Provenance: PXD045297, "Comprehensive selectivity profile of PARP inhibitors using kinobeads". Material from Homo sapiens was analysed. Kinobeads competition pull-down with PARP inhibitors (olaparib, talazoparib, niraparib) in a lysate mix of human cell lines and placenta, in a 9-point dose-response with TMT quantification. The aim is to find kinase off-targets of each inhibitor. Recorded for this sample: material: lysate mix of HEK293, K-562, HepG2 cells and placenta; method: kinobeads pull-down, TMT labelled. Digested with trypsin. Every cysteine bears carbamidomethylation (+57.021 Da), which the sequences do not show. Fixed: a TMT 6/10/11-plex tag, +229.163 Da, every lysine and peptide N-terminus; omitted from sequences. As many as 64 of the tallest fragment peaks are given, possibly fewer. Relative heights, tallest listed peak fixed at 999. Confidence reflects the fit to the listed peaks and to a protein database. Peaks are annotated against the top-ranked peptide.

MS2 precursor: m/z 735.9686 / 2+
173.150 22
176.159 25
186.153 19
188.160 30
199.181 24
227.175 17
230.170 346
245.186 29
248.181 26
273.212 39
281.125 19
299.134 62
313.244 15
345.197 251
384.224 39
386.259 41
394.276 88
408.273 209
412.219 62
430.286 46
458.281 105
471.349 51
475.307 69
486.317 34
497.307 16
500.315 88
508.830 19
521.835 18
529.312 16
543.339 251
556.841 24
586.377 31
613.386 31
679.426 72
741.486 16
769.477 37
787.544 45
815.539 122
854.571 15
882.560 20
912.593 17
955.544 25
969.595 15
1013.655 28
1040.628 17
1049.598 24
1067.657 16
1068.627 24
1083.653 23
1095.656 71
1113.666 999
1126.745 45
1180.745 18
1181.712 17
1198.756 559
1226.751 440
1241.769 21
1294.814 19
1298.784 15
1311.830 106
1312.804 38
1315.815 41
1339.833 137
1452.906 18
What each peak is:
245.186 y2 +LL
1013.655 y7
1126.745 y8 +I
345.197 b1 +D
458.281 b2 +I
815.539 b3 +K
912.593 b4 +P
500.315 b5++ +S
1113.666 b6 +N
1226.751 b7 +I
1339.833 b8 +L
227.175 y2-H2O
1095.656 b6-H2O
430.286 a2
787.544 a3
1198.756 a7
281.125 internal PSN-H2O
299.134 internal PSN
412.219 internal PSNI
471.349 internal IK
230.170 tag ion
Likeliest peptide: DIKPSNILL
Confidence: long shot
Could also be: DLKPSNLLL - long shot; DLKPSNLLI - long shot
Observed mass: 1469.923 Da